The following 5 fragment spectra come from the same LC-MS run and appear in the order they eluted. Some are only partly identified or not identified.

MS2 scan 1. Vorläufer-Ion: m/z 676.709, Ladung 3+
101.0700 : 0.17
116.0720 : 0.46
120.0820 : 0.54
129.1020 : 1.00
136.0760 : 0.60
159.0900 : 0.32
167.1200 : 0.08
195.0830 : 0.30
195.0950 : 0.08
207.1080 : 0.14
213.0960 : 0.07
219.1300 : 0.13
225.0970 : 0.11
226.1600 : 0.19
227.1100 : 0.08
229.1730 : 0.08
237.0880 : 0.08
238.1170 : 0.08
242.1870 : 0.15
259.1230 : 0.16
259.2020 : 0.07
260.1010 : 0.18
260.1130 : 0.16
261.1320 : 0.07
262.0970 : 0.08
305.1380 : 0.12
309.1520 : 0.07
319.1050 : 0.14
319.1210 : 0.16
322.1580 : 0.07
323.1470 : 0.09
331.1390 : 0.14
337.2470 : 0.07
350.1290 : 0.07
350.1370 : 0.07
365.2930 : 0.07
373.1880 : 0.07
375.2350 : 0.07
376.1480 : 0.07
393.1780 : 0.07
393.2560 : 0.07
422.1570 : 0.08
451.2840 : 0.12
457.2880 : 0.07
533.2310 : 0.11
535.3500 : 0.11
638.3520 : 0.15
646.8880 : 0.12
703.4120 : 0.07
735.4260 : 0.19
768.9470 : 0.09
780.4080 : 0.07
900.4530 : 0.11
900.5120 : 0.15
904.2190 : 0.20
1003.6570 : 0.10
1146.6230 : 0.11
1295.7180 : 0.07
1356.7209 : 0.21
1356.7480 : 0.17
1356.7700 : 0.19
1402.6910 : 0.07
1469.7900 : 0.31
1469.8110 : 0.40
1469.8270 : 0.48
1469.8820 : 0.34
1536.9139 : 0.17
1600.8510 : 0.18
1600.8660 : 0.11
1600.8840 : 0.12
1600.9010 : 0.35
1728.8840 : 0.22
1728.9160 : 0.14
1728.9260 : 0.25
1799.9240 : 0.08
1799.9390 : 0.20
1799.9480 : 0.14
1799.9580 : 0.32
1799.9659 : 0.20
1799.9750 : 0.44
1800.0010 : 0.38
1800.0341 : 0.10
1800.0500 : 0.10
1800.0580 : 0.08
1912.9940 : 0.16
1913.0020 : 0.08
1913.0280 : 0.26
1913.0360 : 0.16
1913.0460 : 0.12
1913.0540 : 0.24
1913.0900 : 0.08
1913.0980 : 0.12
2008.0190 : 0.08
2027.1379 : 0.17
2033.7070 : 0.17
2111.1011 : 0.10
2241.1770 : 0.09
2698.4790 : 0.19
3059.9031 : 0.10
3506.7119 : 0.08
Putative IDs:
1) KPVSKMRM[+15.9949]ATPLLMQALP (confidence 55%)
2) KPVSKM[+15.9949]RMATPLLMQALP (confidence 35%)
Peaks accounted for, taking the likeliest candidate:
y1+ +P	116.0720
b2+ +KP	226.1600
b10+	1146.6230
b12+ +PL	1356.7480
b13+ +L	1469.8270
b13++	735.4260
b14+ +M	1600.8660
b15+ +Q	1728.9260
b16+ +A	1799.9659
b16++	900.5120
b17+ +L	1913.0540
imm(Q)	101.0700

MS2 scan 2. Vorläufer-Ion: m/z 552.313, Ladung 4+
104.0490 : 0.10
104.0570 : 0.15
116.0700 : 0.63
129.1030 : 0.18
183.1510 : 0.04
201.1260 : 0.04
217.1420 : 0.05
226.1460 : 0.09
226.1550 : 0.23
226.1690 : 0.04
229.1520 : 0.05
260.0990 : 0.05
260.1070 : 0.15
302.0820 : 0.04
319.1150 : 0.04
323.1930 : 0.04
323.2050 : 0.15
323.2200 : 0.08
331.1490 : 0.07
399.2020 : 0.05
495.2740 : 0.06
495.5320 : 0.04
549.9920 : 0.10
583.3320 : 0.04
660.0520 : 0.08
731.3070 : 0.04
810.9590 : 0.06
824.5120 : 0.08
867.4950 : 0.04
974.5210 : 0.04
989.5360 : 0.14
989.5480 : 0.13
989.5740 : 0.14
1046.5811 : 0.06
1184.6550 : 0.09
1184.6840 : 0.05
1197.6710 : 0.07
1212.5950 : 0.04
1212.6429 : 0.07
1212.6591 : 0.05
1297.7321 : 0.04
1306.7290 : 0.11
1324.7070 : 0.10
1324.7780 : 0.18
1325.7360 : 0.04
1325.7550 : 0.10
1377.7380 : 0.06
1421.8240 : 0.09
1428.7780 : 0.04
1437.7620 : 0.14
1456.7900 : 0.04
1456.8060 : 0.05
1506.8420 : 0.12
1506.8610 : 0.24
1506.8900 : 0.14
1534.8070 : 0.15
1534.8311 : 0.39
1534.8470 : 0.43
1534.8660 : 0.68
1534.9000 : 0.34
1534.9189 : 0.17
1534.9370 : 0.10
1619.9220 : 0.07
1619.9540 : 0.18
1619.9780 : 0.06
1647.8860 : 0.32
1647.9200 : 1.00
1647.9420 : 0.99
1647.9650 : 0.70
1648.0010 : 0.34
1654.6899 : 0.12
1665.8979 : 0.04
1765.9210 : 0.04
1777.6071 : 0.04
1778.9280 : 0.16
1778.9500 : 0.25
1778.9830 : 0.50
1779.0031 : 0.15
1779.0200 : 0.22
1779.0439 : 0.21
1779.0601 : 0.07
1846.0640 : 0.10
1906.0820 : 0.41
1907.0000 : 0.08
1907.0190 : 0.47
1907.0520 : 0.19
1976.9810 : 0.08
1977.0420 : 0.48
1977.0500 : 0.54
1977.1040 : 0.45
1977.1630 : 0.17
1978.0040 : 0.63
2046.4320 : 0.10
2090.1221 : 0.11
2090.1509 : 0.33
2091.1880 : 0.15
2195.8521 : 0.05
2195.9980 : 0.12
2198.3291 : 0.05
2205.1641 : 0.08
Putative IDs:
1) PPKPVSKMRMATPLLMQALP (confidence 90%)
Peaks accounted for:
y1+ +P	116.0700
y2+ +L	229.1520
b3+ +PPK	323.2050
b12+	1324.7070
b13+ +P	1421.8240
b14+ +L	1534.8660
b15+ +L	1647.9420
b15+++	549.9920
b16+ +M	1778.9830
b17+ +Q	1907.0520
b18+ +A	1978.0040
b18++	989.5480
b18+++	660.0520
b19+ +L	2091.1880
y19-NH3++	1046.5811
b12-H2O+	1306.7290
a14+	1506.8610
a15+	1619.9540
int. MQA	331.1490
int. PLLMQ	583.3320

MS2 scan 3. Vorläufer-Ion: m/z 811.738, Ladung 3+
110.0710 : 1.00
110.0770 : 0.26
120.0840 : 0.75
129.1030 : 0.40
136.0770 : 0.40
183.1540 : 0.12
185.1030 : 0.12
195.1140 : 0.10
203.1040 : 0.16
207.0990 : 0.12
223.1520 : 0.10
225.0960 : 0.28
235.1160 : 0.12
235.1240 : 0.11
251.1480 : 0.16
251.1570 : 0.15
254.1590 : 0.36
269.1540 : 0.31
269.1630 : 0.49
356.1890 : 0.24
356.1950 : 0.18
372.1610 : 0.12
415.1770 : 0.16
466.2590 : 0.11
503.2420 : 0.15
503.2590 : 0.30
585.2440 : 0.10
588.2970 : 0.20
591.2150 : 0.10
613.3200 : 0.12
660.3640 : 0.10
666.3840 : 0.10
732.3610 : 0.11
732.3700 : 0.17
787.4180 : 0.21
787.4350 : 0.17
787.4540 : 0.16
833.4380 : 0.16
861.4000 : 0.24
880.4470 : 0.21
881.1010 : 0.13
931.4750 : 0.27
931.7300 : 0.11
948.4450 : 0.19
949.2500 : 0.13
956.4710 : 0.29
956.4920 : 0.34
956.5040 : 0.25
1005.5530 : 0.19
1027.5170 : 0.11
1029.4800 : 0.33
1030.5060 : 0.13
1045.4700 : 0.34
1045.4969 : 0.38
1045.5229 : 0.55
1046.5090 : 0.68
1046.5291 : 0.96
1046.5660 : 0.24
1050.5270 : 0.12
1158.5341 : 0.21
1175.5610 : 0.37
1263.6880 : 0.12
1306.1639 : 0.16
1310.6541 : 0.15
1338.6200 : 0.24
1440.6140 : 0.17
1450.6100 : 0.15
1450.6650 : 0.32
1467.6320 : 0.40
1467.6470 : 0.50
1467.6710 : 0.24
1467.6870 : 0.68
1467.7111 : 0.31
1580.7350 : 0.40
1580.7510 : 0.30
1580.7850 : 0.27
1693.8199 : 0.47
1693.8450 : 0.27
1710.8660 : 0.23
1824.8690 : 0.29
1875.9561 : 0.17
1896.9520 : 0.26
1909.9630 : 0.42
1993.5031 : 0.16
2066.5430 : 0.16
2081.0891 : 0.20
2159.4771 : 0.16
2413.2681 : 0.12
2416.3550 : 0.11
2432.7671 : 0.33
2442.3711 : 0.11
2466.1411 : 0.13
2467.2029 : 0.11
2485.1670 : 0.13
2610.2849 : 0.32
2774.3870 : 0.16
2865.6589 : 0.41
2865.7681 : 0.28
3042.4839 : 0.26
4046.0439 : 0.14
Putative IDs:
1) PRHARSPEDEYELLMPHRIS (confidence 90%)
Peaks accounted for:
b2+ +PR	254.1590
b8+	931.4750
b8++	466.2590
b9+ +D	1046.5090
b10+ +E	1175.5610
b10++	588.2970
b11+ +Y	1338.6200
b12+ +E	1467.6710
b13+ +L	1580.7510
b14+ +L	1693.8199
b15+ +M	1824.8690
y14-H2O+	1710.8660
b9-NH3+	1029.4800
b10-NH3+	1158.5341
b12-NH3+	1450.6100
imm(H)	110.0710
imm(Y)	136.0770

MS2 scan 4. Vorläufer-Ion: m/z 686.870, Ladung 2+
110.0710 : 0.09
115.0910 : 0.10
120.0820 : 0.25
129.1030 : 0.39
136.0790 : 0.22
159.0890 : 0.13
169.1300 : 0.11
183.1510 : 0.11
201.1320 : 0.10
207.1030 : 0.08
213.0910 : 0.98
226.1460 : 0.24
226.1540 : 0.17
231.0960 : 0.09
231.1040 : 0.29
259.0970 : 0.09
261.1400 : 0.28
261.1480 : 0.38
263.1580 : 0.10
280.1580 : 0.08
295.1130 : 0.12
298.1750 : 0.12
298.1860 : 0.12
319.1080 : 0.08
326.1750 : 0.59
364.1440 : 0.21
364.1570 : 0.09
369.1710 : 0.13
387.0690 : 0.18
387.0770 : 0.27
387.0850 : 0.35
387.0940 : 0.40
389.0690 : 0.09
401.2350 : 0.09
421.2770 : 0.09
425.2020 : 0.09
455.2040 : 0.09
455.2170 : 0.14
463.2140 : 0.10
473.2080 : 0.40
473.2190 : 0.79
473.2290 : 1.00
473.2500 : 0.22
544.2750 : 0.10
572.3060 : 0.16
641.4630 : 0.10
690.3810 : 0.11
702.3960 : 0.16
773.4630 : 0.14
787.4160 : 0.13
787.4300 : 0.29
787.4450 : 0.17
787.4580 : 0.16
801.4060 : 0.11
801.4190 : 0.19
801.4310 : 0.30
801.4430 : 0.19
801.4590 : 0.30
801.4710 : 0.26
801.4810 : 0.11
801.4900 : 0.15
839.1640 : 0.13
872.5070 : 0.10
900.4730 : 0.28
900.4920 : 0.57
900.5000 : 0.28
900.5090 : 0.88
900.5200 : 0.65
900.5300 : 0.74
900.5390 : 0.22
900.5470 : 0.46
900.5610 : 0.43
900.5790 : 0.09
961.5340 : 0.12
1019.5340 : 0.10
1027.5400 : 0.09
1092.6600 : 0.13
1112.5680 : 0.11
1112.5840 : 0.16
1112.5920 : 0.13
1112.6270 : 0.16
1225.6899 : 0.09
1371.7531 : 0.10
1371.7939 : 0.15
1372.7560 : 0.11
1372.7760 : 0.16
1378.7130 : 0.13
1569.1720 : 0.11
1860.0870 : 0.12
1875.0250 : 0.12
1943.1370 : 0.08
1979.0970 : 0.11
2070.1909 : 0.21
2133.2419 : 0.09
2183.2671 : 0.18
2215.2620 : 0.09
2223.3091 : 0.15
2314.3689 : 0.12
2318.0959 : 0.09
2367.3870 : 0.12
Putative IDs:
1) LPKSEFVVPDLE (confidence 90%)
Peaks accounted for:
y2+ +LE	261.1480
y4+ +PD	473.2290
y5+ +V	572.3060
b6+	702.3960
b7+ +V	801.4430
b7++	401.2350
b8+ +V	900.5200
b10+ +PD	1112.5920
b11+ +L	1225.6899
y4-H2O+	455.2170
a2+	183.1510
a7+	773.4630
prec+	1372.7560
imm(F)	120.0820

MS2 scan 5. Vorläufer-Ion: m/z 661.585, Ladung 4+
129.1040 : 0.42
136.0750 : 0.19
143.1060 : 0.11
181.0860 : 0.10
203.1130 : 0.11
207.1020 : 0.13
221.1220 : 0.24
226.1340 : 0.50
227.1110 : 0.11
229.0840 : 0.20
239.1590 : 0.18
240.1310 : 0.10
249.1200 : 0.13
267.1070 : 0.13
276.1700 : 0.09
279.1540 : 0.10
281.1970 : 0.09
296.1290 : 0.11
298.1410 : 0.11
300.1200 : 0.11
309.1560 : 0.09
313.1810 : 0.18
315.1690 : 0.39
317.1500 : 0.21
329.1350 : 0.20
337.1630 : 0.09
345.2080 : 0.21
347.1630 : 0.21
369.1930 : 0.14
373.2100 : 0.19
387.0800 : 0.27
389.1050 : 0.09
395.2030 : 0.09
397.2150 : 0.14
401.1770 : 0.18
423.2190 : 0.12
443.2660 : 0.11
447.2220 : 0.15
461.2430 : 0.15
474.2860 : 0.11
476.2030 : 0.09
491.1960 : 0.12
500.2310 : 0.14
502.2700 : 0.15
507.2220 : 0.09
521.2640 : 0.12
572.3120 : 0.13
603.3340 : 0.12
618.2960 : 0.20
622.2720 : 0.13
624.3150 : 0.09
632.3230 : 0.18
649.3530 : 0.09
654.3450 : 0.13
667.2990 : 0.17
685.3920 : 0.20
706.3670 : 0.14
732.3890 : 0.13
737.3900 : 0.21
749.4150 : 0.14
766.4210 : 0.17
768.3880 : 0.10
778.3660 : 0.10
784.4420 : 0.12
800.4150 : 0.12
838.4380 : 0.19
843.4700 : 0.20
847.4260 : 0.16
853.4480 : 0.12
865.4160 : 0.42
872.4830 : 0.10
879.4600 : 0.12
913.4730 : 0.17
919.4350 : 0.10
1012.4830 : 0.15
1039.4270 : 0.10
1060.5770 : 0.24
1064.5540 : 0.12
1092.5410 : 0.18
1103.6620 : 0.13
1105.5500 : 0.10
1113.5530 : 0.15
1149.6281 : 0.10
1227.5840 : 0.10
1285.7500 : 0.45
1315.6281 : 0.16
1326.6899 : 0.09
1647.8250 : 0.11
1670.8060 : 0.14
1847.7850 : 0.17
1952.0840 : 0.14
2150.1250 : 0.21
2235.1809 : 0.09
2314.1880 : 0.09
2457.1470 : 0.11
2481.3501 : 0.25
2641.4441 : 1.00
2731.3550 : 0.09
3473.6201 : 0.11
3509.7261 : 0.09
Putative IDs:
1) MNTFPTFKFEDPKFEVIEKPQA (confidence 99%)
Peaks accounted for:
y3+ +PQA	315.1690
y4+ +K	443.2660
y5+ +E	572.3120
y6+ +I	685.3920
y7+ +V	784.4420
y8+ +E	913.4730
y9+ +F	1060.5770
y11+ +PK	1285.7500
y16+	1952.0840
y18+ +PT	2150.1250
y19+++ +F	766.4210
b10++	622.2720
y3-NH3+	298.1410
b3-H2O+	329.1350
b4-H2O+	476.2030
b18-NH3++	1092.5410

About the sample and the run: Sample from Homo sapiens. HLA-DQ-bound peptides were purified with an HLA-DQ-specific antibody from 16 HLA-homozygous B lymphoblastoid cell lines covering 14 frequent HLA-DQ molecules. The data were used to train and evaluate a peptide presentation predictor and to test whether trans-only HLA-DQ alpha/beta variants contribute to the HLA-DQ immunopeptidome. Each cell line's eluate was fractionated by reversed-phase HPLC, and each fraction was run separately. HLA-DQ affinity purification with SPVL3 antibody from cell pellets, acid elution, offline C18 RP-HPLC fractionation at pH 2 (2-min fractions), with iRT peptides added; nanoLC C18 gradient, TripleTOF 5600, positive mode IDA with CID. Conditions of this sample: run type: fraction series; strain: IHW09031; material: HLA-homozygous B lymphoblastoid cells; medium: RPMI with 15% fetal bovine serum and sodium pyruvate; extract: HLA-DQ-bound peptides (SPVL3 antibody affinity eluate); fraction: RP-HPLC fraction 24. No protease digestion was performed before the peptides were measured. MS/MS acquired on TripleTOF 5600.